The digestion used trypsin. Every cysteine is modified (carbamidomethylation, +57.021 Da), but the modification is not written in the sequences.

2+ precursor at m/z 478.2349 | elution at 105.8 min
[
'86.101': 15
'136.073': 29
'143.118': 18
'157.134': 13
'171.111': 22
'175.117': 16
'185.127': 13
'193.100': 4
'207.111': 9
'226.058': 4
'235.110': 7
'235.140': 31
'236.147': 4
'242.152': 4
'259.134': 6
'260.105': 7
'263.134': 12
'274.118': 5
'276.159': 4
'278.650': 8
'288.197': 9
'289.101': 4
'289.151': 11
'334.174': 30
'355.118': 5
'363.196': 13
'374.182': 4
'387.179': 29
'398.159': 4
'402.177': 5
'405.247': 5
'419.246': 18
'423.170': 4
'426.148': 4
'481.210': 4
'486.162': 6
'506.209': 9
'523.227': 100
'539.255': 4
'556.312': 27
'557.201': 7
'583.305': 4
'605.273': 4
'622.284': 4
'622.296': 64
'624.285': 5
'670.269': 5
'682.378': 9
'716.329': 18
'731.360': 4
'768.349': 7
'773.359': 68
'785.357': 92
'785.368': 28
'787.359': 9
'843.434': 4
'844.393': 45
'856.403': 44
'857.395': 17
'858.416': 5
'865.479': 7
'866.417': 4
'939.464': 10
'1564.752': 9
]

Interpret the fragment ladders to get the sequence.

Precursor at m/z 478.2349 and 2+, hence neutral mass 954.455 Da.

Start at 19.018 (water plus a proton) and follow the y series from the C-terminus:
y1 175.117: +156.099 = R
y3 363.196: +188.079 = possibly G + M, or S + T
y4 523.227: +160.031 = C(+57.02)
y5 622.296: +99.069 = V
y6 785.357: +163.061 = Y
y7 856.403: +71.046 = A
How far from the last y ion to MH+? 99.06 = V

b series read N-terminus first; origin at a proton (1.007):
b2 171.111: +170.104 = possibly A + V, or G + L/I
b3 334.174: +163.063 = Y

Partial sequence: VAYVC(188.079 Da)R.

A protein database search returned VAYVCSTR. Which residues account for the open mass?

Gap 188.079 -> ST (188.080)
The peptide's calculated mass is 954.459 Da.

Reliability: 0.99
Peaks accounted for: 175.117 y1 +R, 363.196 y3 +ST, 523.227 y4 +C, 622.296 y5 +V, 785.357 y6 +Y, 856.403 y7 +A, 171.111 b2 +VA, 334.174 b3 +Y, 259.134 y2-NH3, 605.273 y5-NH3, 143.118 a2, 207.111 int. AY-CO, 235.110 int. AY, 235.140 int. YV-CO, 260.105 int. VC, 263.134 int. YV, 423.170 int. YVC, 136.073 imm(Y), 236.147 int. YV-CO M+1, 857.395 y7 M+1